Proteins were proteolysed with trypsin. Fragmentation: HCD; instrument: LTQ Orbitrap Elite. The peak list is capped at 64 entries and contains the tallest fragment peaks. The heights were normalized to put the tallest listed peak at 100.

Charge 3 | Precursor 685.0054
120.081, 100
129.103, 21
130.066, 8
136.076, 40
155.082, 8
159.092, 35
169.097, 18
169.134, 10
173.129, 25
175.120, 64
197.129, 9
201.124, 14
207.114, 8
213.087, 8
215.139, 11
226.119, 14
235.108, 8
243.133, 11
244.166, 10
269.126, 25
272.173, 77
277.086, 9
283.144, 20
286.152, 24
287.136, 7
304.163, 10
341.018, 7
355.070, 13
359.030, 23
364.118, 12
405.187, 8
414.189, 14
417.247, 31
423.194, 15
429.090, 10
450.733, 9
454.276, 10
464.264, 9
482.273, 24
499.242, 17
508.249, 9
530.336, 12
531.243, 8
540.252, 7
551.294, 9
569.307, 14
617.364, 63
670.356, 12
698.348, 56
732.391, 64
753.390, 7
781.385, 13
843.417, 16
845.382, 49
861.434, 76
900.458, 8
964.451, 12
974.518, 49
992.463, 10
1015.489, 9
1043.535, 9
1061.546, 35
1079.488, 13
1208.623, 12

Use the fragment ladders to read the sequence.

The precursor at m/z 685.0054 with charge 3+ has a neutral mass of 2051.994 Da.

y ions read from the C-terminal end; the starting point is water plus a proton (19.018):
y1 175.120: +156.102 = R
y2 304.163: +129.043 = E
y3 417.247: +113.084 = L/I
y4 530.336: +113.089 = L/I
y5 617.364: +87.028 = S
y6 732.391: +115.027 = D
y7 861.434: +129.043 = E
y8 974.518: +113.084 = L/I
y9 1061.546: +87.028 = S
y10 1208.623: +147.077 = F
Step from the last y ion to MH+: 844.38 = a stretch that the mass alone does not identify

b-ion ladder, read starting at the N-terminus, from a single proton (1.007):
b2 286.152: +285.145 = perhaps E + R, or V + W (order unknown)
b4 482.273: +196.121 = perhaps P + V (order unknown)
b5 569.307: +87.034 = S
b6 698.348: +129.041 = E
b7 845.382: +147.034 = M(+15.99)
b8 992.463: +147.081 = F
b9 1079.488: +87.025 = S

These singly charged ions give only part of the sequence: [285.145 Da][196.121 Da]SEM(ox)FSLEDSLLER. L is written for L/I.

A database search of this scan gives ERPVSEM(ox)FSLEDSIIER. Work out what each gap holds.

285.145 = ER (calculated 285.144)
196.121 = PV (calculated 196.121)
Peptide mass: 2051.983 Da (calculated).

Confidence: very strong
Peak assignments:
120.081 imm(F)
169.134 int(PV-CO)
173.129 int(SL-CO)
175.120 y1
197.129 int(PV)
201.124 int(SL)
207.114 int(FS-CO)
215.139 int(LE-CO)
235.108 int(FS)
243.133 int(LE)
269.126 b2-NH3
277.086 int(EM(ox))
286.152 b2
287.136 y2-NH3
304.163 y2
364.118 int(SEM(ox))
414.189 b7-H2O^2+
417.247 y3
423.194 b7^2+
454.276 a4
464.264 b4-H2O
482.273 b4
530.336 y4
531.243 b9-H2O^2+
540.252 b9^2+
551.294 b5-H2O
569.307 b5
617.364 y5
670.356 a6
698.348 b6
732.391 y6
781.385 b7-CH4SO
843.417 y7-H2O
845.382 b7
861.434 y7
974.518 y8
992.463 b8
1015.489 b9-CH4SO
1043.535 y9-H2O
1061.546 y9
1079.488 b9
1208.623 y10